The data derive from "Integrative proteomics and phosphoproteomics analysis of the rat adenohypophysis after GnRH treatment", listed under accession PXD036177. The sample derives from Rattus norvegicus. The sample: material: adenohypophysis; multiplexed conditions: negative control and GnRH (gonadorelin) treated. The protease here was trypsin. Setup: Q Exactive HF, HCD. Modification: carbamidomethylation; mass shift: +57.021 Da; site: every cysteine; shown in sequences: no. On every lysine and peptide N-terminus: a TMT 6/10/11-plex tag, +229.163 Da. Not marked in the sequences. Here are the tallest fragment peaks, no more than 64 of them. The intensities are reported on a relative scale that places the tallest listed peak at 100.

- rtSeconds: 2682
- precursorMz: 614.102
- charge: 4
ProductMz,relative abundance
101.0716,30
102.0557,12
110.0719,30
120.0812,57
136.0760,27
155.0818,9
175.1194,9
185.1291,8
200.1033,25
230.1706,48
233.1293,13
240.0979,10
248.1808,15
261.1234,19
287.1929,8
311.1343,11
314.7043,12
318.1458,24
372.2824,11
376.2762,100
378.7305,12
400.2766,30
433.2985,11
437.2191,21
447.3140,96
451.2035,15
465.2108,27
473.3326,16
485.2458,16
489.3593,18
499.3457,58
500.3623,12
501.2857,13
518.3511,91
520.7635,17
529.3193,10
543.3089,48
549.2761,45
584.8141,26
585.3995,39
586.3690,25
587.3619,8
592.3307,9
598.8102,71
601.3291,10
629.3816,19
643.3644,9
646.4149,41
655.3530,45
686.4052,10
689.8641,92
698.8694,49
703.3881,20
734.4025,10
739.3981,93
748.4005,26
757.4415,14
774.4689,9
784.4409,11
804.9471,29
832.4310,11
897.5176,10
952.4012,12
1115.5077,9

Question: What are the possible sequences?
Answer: GTLSDEHAGVISVLAQQAAK (98%)

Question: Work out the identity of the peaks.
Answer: 376.2762 -> y1, 447.3140 -> y2, 739.3981 -> b13-18^2+, 689.8641 -> b12-18^2+, 518.3511 -> y3, 598.8102 -> b10^2+, 698.8694 -> b12^2+, 230.1706 -> tag ion, 549.2761 -> b9^2+, 655.3530 -> b11^2+, 646.4149 -> y4, 110.0719 -> imm(H), 101.0716 -> imm(Q), 804.9471 -> b14^2+, 748.4005 -> b13^2+, 200.1033 -> internal-AQ, 703.3881 -> b5, 520.7635 -> b8^2+, 485.2458 -> b7^2+, 473.3326 -> a3, 757.4415 -> y5-17, 102.0557 -> imm(E), 832.4310 -> b6, 774.4689 -> y5, 287.1929 -> b1, 185.1291 -> internal-LA

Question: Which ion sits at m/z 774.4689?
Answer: Identity of m/z 774.4689: y5 - the last 5 residues (QQAAK), charge 1+.

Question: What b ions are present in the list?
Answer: b1, b5, b6, b7, b8, b9, b10, b11, b12, b13 and b14.